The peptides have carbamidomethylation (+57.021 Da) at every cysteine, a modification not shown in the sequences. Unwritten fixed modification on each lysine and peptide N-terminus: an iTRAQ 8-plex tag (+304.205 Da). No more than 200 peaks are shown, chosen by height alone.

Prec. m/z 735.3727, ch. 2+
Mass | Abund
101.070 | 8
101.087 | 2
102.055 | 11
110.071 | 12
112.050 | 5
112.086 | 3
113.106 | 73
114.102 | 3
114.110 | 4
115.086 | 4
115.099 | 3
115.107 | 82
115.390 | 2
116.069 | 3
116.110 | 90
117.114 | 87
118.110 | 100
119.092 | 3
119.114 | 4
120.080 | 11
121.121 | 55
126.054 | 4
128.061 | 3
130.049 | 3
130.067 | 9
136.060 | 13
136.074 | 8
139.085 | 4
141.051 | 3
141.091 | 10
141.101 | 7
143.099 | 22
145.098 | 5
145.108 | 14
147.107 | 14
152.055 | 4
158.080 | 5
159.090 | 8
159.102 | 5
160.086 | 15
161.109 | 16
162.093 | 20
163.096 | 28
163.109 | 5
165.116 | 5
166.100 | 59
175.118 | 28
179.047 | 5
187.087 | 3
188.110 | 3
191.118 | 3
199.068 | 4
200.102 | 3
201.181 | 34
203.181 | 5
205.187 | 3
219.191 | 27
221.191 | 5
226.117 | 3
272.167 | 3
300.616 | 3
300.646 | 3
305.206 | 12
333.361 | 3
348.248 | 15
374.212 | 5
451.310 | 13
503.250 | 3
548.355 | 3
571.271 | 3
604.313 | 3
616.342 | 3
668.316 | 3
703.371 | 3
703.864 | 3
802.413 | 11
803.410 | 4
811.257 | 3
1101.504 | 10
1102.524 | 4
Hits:
1. TM(ox)DWIEAQR, high
Formula: C56[13C]7H100N17[15N]O20S
Theoretical neutral mass: 1468.7287 Da
Mass error: +1.4 ppm
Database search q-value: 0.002
Protein match: Cytosol aminopeptidase (S-Lap7, Q500X4)
Ion assignments:
101.070	immonium Q
102.055	immonium E
112.086	immonium R-17
113.106	reporter
114.102	reporter
114.110	reporter
115.107	reporter
116.110	reporter
117.114	reporter
118.110	reporter
119.114	reporter
121.121	reporter
159.090	immonium W
175.118	y1
374.212	y3
503.250	y4
616.342	y5
668.316	b3
703.371	prec-64(2+)
802.413	y6
803.410	y6 iso1

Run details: Taxon: Drosophila melanogaster. The study asks how Wolbachia (wMel) infection changes the phosphoproteome of the male reproductive system of Drosophila melanogaster, in relation to spermatogenesis. Male reproductive systems from Wolbachia-infected flies and uninfected (Wolbachia-free) flies were compared in three biological replicates each using iTRAQ labelling and phosphopeptide enrichment. Recorded for this sample: material: male reproductive system (testis, accessory gland, ejaculatory duct, ejaculatory bulb); extract: TiO2 phosphopeptide enrichment; mixed conditions: Wolbachia wMel-infected and uninfected males, 3 replicates each. The proteins had been digested by trypsin. Instrument used: Q Exactive HF. Fragmentation used: HCD.